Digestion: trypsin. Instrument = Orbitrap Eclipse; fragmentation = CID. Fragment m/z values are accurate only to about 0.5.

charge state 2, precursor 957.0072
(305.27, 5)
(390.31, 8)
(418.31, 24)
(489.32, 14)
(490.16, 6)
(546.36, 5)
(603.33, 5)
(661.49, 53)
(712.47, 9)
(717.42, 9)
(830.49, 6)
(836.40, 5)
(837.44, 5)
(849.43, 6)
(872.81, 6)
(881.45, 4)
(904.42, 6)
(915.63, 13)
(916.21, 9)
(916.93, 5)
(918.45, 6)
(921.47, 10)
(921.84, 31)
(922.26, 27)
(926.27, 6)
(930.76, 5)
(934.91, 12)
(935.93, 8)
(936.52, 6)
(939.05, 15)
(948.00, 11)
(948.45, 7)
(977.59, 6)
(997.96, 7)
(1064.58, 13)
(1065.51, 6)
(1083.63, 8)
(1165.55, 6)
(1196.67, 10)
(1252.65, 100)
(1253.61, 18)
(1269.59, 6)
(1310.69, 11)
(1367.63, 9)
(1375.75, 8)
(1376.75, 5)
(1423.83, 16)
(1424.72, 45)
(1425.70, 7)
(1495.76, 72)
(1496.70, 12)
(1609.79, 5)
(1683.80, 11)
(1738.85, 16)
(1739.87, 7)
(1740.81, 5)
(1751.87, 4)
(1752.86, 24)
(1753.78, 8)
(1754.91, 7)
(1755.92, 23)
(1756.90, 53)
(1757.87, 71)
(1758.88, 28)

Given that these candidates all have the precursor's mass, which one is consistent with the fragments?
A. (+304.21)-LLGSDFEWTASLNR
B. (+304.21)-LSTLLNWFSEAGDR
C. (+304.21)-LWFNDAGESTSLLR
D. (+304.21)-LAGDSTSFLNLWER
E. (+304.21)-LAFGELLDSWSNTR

The answer is (+304.21)-LAGDSTSFLNLWER, option D. Ion types: b and y; matched: 7 for A, 3 for B, 4 for C, 24 for D and 9 for E.

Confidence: near certain
Peak annotations:
a1+	390.31
b1+	418.31
b2+	489.32
b3+	546.36
y4+	603.33
b4+	661.49
y5+	717.42
y6+	830.49
b6+	849.43
b7-H2O+	918.45
b7+	936.52
parent-H2O++	948.00
y7+	977.59
y8+	1064.58
b8+	1083.63
y9+	1165.55
b9+	1196.67
y10+	1252.65
y10+ isotope	1253.61
b10+	1310.69
y11+	1367.63
b11+	1423.83
y12+	1424.72
y12+ isotope	1425.70
y13+	1495.76
y13+ isotope	1496.70
b12+	1609.79
b13+	1738.85
b13+ isotope	1739.87